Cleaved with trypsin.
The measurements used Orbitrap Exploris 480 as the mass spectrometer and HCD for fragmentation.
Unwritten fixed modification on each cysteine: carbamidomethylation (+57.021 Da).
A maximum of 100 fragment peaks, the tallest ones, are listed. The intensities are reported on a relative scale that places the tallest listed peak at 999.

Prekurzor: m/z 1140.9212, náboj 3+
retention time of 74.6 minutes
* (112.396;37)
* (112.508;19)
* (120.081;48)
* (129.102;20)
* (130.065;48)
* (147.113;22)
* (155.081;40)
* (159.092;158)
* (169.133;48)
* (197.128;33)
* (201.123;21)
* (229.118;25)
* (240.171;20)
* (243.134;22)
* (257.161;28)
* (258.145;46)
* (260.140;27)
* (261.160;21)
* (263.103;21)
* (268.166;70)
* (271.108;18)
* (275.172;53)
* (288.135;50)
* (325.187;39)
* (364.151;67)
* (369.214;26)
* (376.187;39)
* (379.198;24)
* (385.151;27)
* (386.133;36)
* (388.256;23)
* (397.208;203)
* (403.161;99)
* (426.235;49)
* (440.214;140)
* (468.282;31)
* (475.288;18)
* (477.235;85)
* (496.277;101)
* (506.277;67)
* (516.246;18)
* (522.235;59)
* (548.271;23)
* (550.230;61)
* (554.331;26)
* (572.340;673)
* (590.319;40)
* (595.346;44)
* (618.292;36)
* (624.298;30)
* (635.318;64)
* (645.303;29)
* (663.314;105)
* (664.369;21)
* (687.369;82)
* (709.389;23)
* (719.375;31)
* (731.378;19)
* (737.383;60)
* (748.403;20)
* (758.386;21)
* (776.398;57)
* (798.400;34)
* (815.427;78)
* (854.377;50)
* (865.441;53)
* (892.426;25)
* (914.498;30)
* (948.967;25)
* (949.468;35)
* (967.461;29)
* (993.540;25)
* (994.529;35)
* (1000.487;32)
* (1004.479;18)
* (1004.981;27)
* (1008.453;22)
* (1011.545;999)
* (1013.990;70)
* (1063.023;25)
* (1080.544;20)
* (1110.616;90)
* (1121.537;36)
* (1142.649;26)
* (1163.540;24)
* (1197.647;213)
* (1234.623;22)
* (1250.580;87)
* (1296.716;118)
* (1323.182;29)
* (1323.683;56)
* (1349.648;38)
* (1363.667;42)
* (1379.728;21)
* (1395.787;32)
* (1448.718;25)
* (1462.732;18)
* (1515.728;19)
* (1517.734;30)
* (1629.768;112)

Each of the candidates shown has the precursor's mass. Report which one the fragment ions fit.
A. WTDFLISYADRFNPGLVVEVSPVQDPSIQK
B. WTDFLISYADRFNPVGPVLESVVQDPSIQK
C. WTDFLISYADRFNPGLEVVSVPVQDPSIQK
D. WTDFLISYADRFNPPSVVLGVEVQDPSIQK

C, peptide WTDFLISYADRFNPGLEVVSVPVQDPSIQK. Matches among the b and y ions: 22 for A, 17 for B, 26 for C and 17 for D.

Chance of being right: 99%
Ion assignments: 120.081 [imm. F]; 129.102 [y_1-H2O+]; 147.113 [y_1+]; 155.081 [int PG]; 159.092 [imm. W]; 169.133 [int VP-CO]; 197.128 [int VP]; 201.123 [int IS]; 229.118 [int EV]; 243.134 [int LE]; 257.161 [y_2-H2O+]; 258.145 [y_2-NH3+]; 260.140 [a_2+]; 261.160 [int FL]; 263.103 [int DF]; 268.166 [int PGL]; 275.172 [y_2+]; 288.135 [b_2+]; 325.187 [int PVQ]; 364.151 [int TDF]; 376.187 [int DFL]; 385.151 [b_3-H2O+]; 388.256 [y_3+]; 397.208 [int PGLE]; 403.161 [b_3+]; 426.235 [int PSIQ]; 440.214 [int PVQD]; 475.288 [y_4+]; 477.235 [int TDFL]; 496.277 [int PGLEV]; 506.277 [y_9++]; 522.235 [a_4+]; 550.230 [b_4+]; 554.331 [y_5-H2O+]; 572.340 [y_5+]; 590.319 [y_11-H2O++]; 595.346 [int PGLEVV]; 624.298 [int PVQDPS]; 635.318 [a_5+]; 645.303 [b_5-H2O+]; 663.314 [b_5+]; 687.369 [y_6+]; 748.403 [a_6+]; 758.386 [b_6-H2O+]; 776.398 [b_6+]; 798.400 [y_7-NH3+]; 815.427 [y_7+]; 892.426 [b_15++]; 914.498 [y_8+]; 948.967 [b_16++]; 949.468 [b_16++ isotope]; 993.540 [y_9-H2O+]; 994.529 [y_9-NH3+]; 1004.479 [b_17-H2O++]; 1004.981 [b_17-NH3++]; 1011.545 [y_9+]; 1063.023 [b_18++]; 1110.616 [y_10+]; 1197.647 [y_11+]; 1296.716 [y_12+]; 1323.182 [y_24++]; 1323.683 [y_24++ isotope]; 1379.728 [y_25++]; 1395.787 [y_13+]; 1515.728 [b_12+]; 1629.768 [b_13+]